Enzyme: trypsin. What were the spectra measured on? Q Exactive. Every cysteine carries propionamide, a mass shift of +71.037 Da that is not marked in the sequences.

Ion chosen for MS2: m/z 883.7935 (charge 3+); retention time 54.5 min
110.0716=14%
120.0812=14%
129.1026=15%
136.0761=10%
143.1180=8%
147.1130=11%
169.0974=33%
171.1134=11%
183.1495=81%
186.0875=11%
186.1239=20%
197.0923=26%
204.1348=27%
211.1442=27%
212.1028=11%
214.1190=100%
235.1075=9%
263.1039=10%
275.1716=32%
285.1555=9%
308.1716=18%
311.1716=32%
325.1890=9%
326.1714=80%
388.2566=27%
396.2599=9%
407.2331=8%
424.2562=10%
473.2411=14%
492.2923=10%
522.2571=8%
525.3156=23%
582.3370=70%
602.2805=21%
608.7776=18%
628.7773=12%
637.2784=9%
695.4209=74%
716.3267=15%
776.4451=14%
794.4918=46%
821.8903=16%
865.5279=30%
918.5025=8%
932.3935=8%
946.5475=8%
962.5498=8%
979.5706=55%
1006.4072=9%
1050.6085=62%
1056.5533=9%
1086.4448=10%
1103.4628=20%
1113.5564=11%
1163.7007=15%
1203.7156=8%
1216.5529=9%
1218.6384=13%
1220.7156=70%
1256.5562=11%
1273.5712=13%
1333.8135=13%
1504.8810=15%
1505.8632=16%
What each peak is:
147.1130: y1 +K
204.1348: y2 +G
275.1716: y3 +A
388.2566: y4 +L
525.3156: y5 +H
582.3370: y6 +G
695.4209: y7 +L
794.4918: y8 +V
865.5279: y9 +A
979.5706: y10 +N
1050.6085: y11 +A
1163.7007: y12 +L
1220.7156: y13 +G
1113.5564: y22^2
1218.6384: y24^2 +PI
214.1190: b2 +VN
311.1716: b3 +P
424.2562: b4 +I
129.1026: y1-18
962.5498: y10-17
197.0923: b2-17
407.2331: b4-17
522.2571: b5-17
186.1239: a2
396.2599: a4
143.1180: LG-28 internal
171.1134: LG internal
183.1495: PI-28 internal
186.0875: AN internal
211.1442: PI internal
212.1028: NP internal
235.1075: DF-28 internal
263.1039: DF internal
285.1555: GNL internal
308.1716: LGH internal
325.1890: NPI internal
326.1714: PID internal
473.2411: PIDF internal
602.2805: PIDFE internal
716.3267: PIDFEN internal
110.0716: imm(H)
120.0812: imm(F)
Ranking:
1. VNPIDFENSEGNLGLANAVLGHLAGK, probability 99%
Mods: none
Molecular formula: C116H185N33O38
Monoisotopic mass: 2648.3558 Da
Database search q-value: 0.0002
Observed mass: 2648.359 Da